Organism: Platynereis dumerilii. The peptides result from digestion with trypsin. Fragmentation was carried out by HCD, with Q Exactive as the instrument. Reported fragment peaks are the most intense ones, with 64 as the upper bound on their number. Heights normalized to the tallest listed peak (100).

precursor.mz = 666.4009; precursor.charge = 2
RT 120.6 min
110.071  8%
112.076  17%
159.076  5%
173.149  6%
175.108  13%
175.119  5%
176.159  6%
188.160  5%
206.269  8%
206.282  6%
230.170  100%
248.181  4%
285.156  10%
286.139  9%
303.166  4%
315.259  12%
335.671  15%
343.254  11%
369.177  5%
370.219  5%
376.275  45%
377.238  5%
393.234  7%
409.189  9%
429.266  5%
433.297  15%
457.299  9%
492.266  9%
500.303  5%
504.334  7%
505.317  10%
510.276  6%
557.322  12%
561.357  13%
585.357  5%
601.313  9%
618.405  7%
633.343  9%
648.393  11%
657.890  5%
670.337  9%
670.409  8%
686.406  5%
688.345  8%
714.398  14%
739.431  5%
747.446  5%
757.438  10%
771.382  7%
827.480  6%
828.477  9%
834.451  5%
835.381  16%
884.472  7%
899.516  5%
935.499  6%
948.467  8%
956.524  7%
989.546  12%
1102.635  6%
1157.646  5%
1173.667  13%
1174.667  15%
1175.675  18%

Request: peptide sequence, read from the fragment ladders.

Precursor: m/z 666.4009; charge: 2+; neutral mass: 1330.787 Da.

Here is the y series, read from the C-terminus and starting from water plus a proton (19.018):
y1 376.275: +357.257 = K(+229.16)
y2 505.317: +129.042 = E
y3 618.405: +113.088 = L/I
y4 747.446: +129.041 = E
y6 989.546: +242.100 = a mass that would fit N + Q
End of the y ladder to MH+: 342.25 = L/I with the terminal +229.16

Stepping through the b ions from the N-terminus, beginning from a proton (1.007):
b1 343.254: +342.247 = L/I with the terminal +229.16
b2 457.299: +114.045 = N
b3 585.357: +128.058 = Q
b4 714.398: +129.041 = E
b5 827.480: +113.082 = L/I
b6 956.524: +129.044 = E
The last b ion falls 357.26 short of MH+ minus water, which corresponds to K(+229.16)

The matching sequence is (tmt)-INQEIEK(tmt), which has a calculated mass of 1330.786 Da. The ladders do not distinguish L from I.

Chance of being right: 98%
Assignments: 230.170 is cleaved tag, 315.259 is a1+, 343.254 is b1+, 376.275 is y1+, 457.299 is b2+, 505.317 is y2+, 585.357 is b3+, 618.405 is y3+, 657.890 is p-NH3++, 686.406 is a4+, 714.398 is b4+, 747.446 is y4+, 827.480 is b5+, 956.524 is b6+, 989.546 is y6+